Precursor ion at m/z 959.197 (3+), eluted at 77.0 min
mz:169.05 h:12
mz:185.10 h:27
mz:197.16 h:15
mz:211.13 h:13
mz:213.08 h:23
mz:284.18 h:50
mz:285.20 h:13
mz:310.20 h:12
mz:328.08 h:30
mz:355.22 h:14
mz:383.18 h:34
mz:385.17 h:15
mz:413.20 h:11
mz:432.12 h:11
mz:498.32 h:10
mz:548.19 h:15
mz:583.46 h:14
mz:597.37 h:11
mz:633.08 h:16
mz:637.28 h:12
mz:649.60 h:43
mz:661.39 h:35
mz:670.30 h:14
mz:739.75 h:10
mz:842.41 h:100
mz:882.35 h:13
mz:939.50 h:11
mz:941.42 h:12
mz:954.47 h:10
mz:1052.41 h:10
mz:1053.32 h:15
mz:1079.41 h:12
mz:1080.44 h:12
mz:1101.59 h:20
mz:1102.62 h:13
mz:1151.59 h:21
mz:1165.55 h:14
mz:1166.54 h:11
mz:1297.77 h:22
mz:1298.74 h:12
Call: LAVVPQGGNTDLVGASVPVFDEIVLSLR[Label:13C(6)15N(4)] 0.90
Molecular formula: C123[13C]6H213N29[15N]4O40 | Explained intensity: 48% | Bonds covered: 11 of 27 | Source protein: D-2-hydroxyglutarate--pyruvate transhydrogenase DLD3 (DLD3, P39976) | Location: 92-119 | Order taken from the database: L1-V3, P5-D11, V13-G14, A15-V17, P18-V19, D21-I23, S26-R28
Annotation:
m/z 385.17: y3
m/z 498.32: y4
m/z 597.37: y5
m/z 954.47: y8
m/z 1101.59: y9
m/z 1297.77: y11
m/z 649.60: y11++
m/z 284.18: b3
m/z 383.18: b4
m/z 1052.41: b11
m/z 1165.55: b12
m/z 583.46: b12++
m/z 661.39: b14++
m/z 355.22: a4
m/z 185.10: y1 or b2
m/z 1102.62: y9 13C
m/z 1166.54: b12 13C
m/z 1298.74: y11 13C

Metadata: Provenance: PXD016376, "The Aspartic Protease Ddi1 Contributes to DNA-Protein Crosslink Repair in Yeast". Taxon: Saccharomyces cerevisiae. Sample conditions: material: chromatin fraction. The proteins were cleaved with trypsin. Fragment spectra were generated by HCD and measured on Orbitrap Fusion. MS2 resolution: low (0.5 m/z tolerance).